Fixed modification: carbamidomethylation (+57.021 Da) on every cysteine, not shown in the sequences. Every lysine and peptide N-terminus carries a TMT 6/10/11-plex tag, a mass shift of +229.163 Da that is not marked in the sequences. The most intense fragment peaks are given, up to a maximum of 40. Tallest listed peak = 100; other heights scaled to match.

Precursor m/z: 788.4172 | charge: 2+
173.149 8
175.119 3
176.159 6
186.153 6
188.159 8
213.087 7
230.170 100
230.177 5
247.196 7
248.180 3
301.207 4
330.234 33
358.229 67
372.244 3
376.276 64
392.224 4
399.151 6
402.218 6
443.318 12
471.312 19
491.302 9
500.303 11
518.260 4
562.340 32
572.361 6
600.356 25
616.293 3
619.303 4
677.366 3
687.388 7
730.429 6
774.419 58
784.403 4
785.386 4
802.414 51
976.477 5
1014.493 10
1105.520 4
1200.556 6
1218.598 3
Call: QIESDPDADK
Certainty: almost certain, 99%
Could also be: n/a
Mods: only the fixed ones; Elemental formula: C61[13C]8H112N14[15N]2O25; Precursor error: +0.3 ppm; Bond coverage: 9 of 9; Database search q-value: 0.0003
Peak assignments: internal-DP at 213.087, cleaved tag at 230.170, a_1 at 330.234, b_1 at 358.229, y_1 at 376.276, internal-DPDA at 399.151, a_2 at 443.318, b_2 at 471.312, y_2 at 491.302, y_3 at 562.340, a_3 at 572.361, b_3 at 600.356, y_4 at 677.366, b_4 at 687.388, y_5 at 774.419, b_5-H2O at 784.403, b_5-NH3 at 785.386, b_5 at 802.414, y_7 at 976.477, b_7 at 1014.493, y_8 at 1105.520, b_9 at 1200.556, y_9 at 1218.598

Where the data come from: organism=Rattus norvegicus. Sample conditions: material: whole brain. The proteins had been digested by trypsin. Mass spectrometer: Orbitrap Fusion. Fragmentation method: HCD.